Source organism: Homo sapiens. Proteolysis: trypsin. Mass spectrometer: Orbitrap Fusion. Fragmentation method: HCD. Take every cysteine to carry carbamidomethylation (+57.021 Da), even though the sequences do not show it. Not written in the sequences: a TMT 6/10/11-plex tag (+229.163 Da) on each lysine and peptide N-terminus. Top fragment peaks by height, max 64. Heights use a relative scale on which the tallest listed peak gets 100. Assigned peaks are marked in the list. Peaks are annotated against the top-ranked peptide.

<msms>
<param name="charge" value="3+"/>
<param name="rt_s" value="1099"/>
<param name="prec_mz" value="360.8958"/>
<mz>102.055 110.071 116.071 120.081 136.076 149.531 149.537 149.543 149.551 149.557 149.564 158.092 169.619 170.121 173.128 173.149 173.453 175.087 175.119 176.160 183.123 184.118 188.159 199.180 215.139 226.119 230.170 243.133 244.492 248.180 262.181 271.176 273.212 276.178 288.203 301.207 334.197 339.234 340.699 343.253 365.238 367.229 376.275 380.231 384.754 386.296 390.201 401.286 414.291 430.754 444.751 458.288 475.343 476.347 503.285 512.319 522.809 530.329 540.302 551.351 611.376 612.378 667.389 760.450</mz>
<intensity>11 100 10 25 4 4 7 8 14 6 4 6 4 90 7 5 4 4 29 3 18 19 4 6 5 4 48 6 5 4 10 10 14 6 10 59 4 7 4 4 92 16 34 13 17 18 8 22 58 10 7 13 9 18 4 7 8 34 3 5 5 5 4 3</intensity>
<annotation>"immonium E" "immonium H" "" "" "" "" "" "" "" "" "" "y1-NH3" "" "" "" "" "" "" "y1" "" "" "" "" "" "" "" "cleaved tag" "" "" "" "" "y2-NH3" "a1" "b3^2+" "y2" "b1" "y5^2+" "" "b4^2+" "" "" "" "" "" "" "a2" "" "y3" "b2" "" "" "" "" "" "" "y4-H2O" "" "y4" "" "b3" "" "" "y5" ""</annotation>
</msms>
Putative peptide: ALHELIR (99%)
Share of listed intensity explained: 45%; Backbone bonds with an ion: 6 of 6; Taxon: Homo sapiens; Observed mass: 1079.666 Da